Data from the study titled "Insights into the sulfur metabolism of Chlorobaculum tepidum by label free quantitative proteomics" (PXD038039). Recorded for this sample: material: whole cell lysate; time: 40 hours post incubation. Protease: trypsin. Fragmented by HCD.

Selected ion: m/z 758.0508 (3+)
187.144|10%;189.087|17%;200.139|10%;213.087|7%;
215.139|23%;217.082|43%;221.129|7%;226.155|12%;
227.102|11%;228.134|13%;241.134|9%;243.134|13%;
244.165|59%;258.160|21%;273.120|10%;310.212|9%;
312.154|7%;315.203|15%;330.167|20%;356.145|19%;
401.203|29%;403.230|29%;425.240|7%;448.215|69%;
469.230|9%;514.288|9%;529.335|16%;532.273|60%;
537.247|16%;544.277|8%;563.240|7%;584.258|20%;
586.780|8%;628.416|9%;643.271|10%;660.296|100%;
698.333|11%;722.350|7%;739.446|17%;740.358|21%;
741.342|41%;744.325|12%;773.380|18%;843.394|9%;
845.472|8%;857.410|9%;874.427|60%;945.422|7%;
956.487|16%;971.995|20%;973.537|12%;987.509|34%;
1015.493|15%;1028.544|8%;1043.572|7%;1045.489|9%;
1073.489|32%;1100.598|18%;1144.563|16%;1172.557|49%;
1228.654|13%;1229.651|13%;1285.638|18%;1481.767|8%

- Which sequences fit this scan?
  SEITDDRQQVIITLPDGSER
Probability correct: 0.99

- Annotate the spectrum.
  187.144 [internal-IT-CO], 189.087 [a2], 200.139 [internal-QV-CO], 213.087 [internal-PD], 215.139 [internal-IT], 217.082 [b2], 228.134 [internal-QV], 243.134 [internal-EI], 273.120 [y5-H2O^2], 312.154 [b3-H2O], 330.167 [b3], 448.215 [y4], 537.247 [b9^2], 563.240 [y5], 586.780 [b10^2], 643.271 [y6-NH3], 660.296 [y6], 773.380 [y7], 874.427 [y8], 945.422 [b8], 971.995 [y17^2], 987.509 [y9], 1028.544 [y18^2], 1045.489 [a9], 1073.489 [b9], 1100.598 [y10], 1144.563 [a10], 1172.557 [b10], 1285.638 [b11], 1481.767 [b13-H2O]

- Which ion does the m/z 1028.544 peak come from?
  At m/z 1028.544: y18^2, corresponding to the last 18 residues (ITDDRQQVIITLPDGSER), charge 2+.